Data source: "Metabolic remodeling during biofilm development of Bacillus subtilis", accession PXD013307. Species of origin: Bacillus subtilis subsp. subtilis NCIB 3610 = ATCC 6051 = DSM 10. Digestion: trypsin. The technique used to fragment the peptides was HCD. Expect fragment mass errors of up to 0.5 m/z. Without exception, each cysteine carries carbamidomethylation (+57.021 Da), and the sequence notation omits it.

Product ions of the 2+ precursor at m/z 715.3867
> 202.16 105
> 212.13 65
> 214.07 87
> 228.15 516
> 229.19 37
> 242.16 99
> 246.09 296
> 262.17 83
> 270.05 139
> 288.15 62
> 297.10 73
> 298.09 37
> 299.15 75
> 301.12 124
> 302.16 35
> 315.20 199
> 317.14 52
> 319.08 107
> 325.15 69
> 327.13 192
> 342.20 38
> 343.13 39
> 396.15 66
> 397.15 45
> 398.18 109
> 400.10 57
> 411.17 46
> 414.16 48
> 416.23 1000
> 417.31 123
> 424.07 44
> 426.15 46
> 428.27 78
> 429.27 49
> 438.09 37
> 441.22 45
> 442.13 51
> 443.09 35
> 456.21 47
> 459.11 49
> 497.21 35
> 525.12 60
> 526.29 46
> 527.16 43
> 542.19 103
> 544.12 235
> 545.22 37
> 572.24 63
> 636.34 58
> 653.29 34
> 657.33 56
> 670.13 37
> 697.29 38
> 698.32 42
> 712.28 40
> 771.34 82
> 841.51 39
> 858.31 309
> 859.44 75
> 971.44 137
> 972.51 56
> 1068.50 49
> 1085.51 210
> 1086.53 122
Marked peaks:
228.15	b3-H2O
246.09	b3
262.17	y2
301.12	y3-H2O
317.14	a4
319.08	y3
327.13	b4-H2O
398.18	y4-H2O
416.23	y4
417.31	y4 M+1
441.22	b5-H2O
442.13	b5-NH3
459.11	b5
544.12	y5
545.22	y5 M+1
572.24	b6
636.34	y12^2
657.33	y6
771.34	y7
858.31	y8
859.44	y8 M+1
971.44	y9
972.51	y9 M+1
1068.50	y10-NH3
1085.51	y10
1086.53	y10 M+1
Interpretation: SASVNLSNLKPGDK
Confidence: 0.99
Matched intensity: 65%
Bonds covered: 11 of 13
Protein match: Major biofilm matrix component (tasA, P54507)
Residues: 52-65
Organism: Bacillus subtilis
Measured neutral mass: 1428.759 Da
Order not shown by the fragments: S1-A2, D13-K14